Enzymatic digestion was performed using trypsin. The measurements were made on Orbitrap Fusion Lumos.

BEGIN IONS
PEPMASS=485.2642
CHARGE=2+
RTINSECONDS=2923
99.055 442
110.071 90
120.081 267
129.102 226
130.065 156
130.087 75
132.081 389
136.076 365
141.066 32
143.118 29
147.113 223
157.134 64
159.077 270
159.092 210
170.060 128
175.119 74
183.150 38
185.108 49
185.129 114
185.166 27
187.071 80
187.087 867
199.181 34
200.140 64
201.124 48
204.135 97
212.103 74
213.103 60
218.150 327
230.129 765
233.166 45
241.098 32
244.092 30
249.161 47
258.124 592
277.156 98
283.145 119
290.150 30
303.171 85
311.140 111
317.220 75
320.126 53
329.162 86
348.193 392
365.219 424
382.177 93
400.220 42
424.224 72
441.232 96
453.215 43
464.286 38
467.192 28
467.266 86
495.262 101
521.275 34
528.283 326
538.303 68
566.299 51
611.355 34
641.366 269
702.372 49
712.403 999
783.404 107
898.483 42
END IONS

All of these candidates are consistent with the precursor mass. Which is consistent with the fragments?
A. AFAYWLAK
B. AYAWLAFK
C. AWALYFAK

Answer: C

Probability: 0.99
Assigned peaks: 120.081: imm. F; 129.102: y1-H2O; 130.087: y1-NH3; 136.076: imm. Y; 147.113: y1; 157.134: int(AL-CO); 159.092: imm. W; 185.129: int(AL); 200.140: y2-H2O; 201.124: y2-NH3; 218.150: y2; 230.129: a2; 249.161: int(LY-CO); 258.124: b2; 277.156: int(LY); 283.145: int(YF-CO); 311.140: int(YF); 329.162: b3; 348.193: y3-NH3; 365.219: y3; 382.177: int(YFA); 424.224: int(LYF); 441.232: y7-NH3^2; 495.262: int(ALYF); 528.283: y4; 641.366: y5; 712.403: y6; 898.483: y7